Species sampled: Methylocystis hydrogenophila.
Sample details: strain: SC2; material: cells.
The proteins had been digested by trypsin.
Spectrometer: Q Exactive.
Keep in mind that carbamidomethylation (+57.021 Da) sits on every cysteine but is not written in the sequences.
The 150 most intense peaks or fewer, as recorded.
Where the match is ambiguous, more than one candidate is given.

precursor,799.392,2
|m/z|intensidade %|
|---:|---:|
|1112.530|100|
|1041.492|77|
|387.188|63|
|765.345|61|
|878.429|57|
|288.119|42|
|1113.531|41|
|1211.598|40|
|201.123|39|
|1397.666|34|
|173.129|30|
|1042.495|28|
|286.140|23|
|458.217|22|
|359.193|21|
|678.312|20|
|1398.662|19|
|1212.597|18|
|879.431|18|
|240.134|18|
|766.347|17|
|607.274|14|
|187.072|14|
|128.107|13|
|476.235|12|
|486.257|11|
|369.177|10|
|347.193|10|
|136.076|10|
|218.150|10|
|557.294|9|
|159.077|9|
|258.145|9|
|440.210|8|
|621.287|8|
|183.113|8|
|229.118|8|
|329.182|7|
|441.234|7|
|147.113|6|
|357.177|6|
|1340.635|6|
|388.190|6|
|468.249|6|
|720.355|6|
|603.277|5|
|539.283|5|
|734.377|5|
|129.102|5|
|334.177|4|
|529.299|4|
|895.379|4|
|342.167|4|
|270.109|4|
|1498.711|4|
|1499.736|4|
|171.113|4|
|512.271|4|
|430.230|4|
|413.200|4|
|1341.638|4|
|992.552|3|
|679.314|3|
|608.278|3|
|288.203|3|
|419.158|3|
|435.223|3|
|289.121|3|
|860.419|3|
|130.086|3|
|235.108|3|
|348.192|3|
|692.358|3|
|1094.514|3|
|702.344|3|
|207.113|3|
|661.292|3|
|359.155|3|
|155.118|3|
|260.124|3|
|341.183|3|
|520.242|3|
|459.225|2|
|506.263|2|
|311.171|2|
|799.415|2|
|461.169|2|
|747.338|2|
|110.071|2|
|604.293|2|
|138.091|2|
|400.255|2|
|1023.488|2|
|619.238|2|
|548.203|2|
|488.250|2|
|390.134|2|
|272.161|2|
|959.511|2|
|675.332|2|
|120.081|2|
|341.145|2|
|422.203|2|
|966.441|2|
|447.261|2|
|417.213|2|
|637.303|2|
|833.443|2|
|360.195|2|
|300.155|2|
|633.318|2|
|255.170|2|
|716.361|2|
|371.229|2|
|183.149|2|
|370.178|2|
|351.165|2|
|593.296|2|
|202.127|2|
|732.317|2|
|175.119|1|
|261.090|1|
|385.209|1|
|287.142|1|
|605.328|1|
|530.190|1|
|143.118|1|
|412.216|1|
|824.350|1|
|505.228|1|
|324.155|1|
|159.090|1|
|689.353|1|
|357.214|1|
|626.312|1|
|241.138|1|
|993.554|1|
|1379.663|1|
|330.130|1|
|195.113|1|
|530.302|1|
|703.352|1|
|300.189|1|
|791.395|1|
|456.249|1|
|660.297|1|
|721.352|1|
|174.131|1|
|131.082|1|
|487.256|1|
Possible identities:
* VTGEVAYLSAMEEAK | 0.99
PTMs: none | Elemental formula: C69H112N16O25S | Cleavages seen: 14 of 14 | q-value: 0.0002 | Protein match: DNA-directed RNA polymerase subunit beta (rpoB, A0ABX6EIZ4) | Measured neutral mass: 1596.769 Da | Order not shown by the fragments: none
Peak annotations: 147.113 y1+ +K, 218.150 y2+ +A, 347.193 y3+ +E, 476.235 y4+ +E, 607.274 y5+ +M, 678.312 y6+ +A, 765.345 y7+ +S, 878.429 y8+ +L, 1041.492 y9+ +Y, 1112.530 y10+ +A, 1211.598 y11+ +V, 1340.635 y12+ +E, 1397.666 y13+ +G, 1498.711 y14+ +T, 201.123 b2+ +VT, 258.145 b3+ +G, 387.188 b4+ +E, 486.257 b5+ +V, 557.294 b6+ +A, 720.355 b7+ +Y, 833.443 b8+ +L, 129.102 y1-H2O+, 130.086 y1-NH3+, 329.182 y3-H2O+, 660.297 y6-H2O+, 661.292 y6-NH3+, 747.338 y7-H2O+, 860.419 y8-H2O+, 1023.488 y9-H2O+, 1094.514 y10-H2O+, 1379.663 y13-H2O+, 183.113 b2-H2O+, 240.134 b3-H2O+, 369.177 b4-H2O+, 468.249 b5-H2O+, 539.283 b6-H2O+, 702.344 b7-H2O+, 173.129 a2+, 359.193 a4+, 529.299 a6+, 692.358 a7+, 131.082 int(TG-CO), 143.118 int(VA-CO), 159.077 int(TG), 171.113 int(VA), 187.072 int(GE), 207.113 int(AY-CO), 229.118 int(EV), 235.108 int(AY), 261.090 int(ME), 270.109 int(TGE-H2O), 272.161 int(LSA), 286.140 int(GEV), 288.119 int(TGE), 300.155 int(EVA), 330.130 int(EEA), 334.177 int(VAY), 348.192 int(AYL), 357.177 int(GEVA), 390.134 int(MEE), 419.158 int(SAME), 435.223 int(AYLS), 447.261 int(VAYL), 461.169 int(AMEE), 136.076 Y immonium, 174.131 a2+ iso1, 202.127 b2+ iso1, 241.138 b3-H2O+ iso1, 287.142 int(GEV) iso1, 289.121 int(TGE) iso1, 360.195 a4+ iso1, 370.178 b4-H2O+ iso1, 388.190 b4+ iso1, 487.256 b5+ iso1, 530.302 a6+ iso1, 608.278 y5+ iso1, 679.314 y6+ iso1, 703.352 b7-H2O+ iso1, 721.352 b7+ iso1, 766.347 y7+ iso1, 879.431 y8+ iso1, 1042.495 y9+ iso1, 1113.531 y10+ iso1, 1212.597 y11+ iso1, 1341.638 y12+ iso1, 1398.662 y13+ iso1